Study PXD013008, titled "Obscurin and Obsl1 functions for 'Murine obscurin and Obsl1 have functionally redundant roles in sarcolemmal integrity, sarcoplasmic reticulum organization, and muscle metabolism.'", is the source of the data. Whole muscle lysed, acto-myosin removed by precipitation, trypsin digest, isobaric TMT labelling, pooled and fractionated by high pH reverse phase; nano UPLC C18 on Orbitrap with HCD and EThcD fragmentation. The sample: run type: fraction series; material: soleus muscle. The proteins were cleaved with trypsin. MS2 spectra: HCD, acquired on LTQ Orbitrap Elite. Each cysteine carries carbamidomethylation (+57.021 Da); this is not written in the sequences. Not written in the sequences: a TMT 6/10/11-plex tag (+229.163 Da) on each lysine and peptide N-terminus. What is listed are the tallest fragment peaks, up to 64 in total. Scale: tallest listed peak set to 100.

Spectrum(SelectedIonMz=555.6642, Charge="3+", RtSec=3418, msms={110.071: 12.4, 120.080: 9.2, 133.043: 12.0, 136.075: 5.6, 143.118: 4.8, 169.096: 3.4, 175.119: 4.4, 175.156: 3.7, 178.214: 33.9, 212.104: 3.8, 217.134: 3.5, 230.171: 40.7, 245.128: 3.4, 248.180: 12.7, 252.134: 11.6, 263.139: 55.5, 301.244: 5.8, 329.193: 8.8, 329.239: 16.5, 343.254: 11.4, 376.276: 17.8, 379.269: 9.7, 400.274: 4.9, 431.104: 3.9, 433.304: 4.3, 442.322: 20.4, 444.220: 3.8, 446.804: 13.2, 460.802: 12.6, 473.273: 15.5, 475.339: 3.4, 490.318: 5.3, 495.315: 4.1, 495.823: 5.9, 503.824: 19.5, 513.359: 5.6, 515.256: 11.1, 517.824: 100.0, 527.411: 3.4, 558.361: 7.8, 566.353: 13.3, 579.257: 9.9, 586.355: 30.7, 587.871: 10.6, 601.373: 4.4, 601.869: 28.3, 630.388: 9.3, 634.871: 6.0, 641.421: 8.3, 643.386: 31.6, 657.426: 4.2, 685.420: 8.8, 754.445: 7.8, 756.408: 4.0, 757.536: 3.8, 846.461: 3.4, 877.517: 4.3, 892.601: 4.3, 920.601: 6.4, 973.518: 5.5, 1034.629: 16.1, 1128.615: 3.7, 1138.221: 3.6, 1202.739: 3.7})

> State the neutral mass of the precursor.
Mass (neutral) 1663.971 Da, computed as (m/z − 1.00728) × 3.

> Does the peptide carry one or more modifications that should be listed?
No reportable modification.

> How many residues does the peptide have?
11 residues in total.

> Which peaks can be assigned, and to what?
[(517.824, "b5++"), (263.139, "y2"), (230.171, "whole tag"), (643.386, "b8-H2O++"), (601.869, "b7++"), (1034.629, "b5"), (566.353, "b6++"), (460.802, "b4++"), (379.269, "b3++"), (120.080, "F immonium"), (920.601, "b4"), (136.075, "Y immonium"), (892.601, "a4"), (757.536, "b3"), (1202.739, "b7"), (245.128, "y2-H2O")]

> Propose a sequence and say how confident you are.
KIGYNPATVPF
Reliability: 98%

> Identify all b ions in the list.
b3, b4, b5, b6 and b7.